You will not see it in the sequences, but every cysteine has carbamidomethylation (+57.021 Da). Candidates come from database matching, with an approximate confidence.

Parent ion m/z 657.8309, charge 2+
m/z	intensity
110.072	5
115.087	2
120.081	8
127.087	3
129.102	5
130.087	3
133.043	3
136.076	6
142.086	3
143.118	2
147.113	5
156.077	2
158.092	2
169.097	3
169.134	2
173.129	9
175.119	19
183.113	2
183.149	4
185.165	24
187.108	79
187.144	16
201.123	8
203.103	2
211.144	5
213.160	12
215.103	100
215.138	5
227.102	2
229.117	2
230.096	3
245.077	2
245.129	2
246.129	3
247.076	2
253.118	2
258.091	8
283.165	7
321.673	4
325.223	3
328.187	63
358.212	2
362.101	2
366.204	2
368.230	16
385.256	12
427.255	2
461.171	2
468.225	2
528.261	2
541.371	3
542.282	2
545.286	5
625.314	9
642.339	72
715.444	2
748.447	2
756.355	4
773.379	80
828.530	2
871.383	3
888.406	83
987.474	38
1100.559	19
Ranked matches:
* DVLVDMPCPLR (99%)
Elemental formula: C56H95N15O17S2
Intensity explained: 84%
Residues whose order the peaks leave open: D1-V2, P9-L10
Peak identities: y1 175.119, y3 385.256, y4 545.286, y5 642.339, y5 2+ 321.673, y6 773.379, y7 888.406, y8 987.474, y9 1100.559, b2 215.103, b3 328.187, b4 427.255, b5 542.282, y1-NH3 158.092, y3-NH3 368.230, y4-NH3 528.261, y5-NH3 625.314, y6-NH3 756.355, y7-NH3 871.383, a2 187.108, internal PL-CO 183.149, internal VL-CO 185.165, internal PL 211.144, internal VL 213.160, internal PC-CO 230.096, internal DM 247.076, internal PC 258.091, internal PCPL 468.225, imm(C(cam)) 133.043

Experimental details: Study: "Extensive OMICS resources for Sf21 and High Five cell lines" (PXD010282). The study's record names Spodoptera frugiperda and Trichoplusia ni. Sample details: strain: Sf21; material: cells; extract: tryptic peptides, high pH reversed-phase prefractionated; method: MaxQuant Andromeda peak list, HCD FTMS. Proteins were subjected to digestion with trypsin. Processing: isotope clusters collapsed and converted to charge 1; other peaks left as measured.